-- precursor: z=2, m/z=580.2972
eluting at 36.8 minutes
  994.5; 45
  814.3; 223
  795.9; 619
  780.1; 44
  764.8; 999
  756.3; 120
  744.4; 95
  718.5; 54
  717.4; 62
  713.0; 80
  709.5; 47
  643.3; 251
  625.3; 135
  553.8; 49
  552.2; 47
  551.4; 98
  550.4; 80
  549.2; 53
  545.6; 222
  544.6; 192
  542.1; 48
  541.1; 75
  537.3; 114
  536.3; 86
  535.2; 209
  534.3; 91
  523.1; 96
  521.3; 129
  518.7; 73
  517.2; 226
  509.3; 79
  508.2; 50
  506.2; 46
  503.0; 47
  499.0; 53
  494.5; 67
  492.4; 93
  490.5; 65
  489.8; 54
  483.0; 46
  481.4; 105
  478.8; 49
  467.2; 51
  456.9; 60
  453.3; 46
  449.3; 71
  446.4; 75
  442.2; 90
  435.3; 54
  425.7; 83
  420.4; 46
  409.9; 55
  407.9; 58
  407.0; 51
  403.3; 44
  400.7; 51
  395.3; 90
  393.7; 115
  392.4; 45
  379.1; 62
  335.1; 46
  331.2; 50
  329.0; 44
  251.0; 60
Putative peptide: LSLESLTSYF
Conf.: moderate, 80%
Alternatives: something unlisted (very low, 20%)
Precursor neutral mass: 1158.580 Da
Fragment annotation: 643.3 (b6); 517.2 (y4); 625.3 (b6-H2O); 744.4 (b7); 717.4 (y6); 994.5 (b9); 329.0 (y2)

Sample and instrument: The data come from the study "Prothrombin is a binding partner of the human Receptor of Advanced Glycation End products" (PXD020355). The sample material stems from Homo sapiens. Pull-down from human plasma with the RAGE ectodomain, SDS-PAGE, in-gel reduction/alkylation, sequential trypsin then chymotrypsin digestion; nanoLC on a C18 PepMap column, LTQ-Orbitrap XL, positive ESI, DDA with top-9 CID. Recorded for this sample: material: plasma; extract: pull-down eluate, SDS-PAGE gel band, trypsin and chymotrypsin in-gel digest; fraction: gel spot 60. Peptides were produced with trypsin as the protease. Frag. method: CID. Fragment m/z values are accurate only to about 0.5.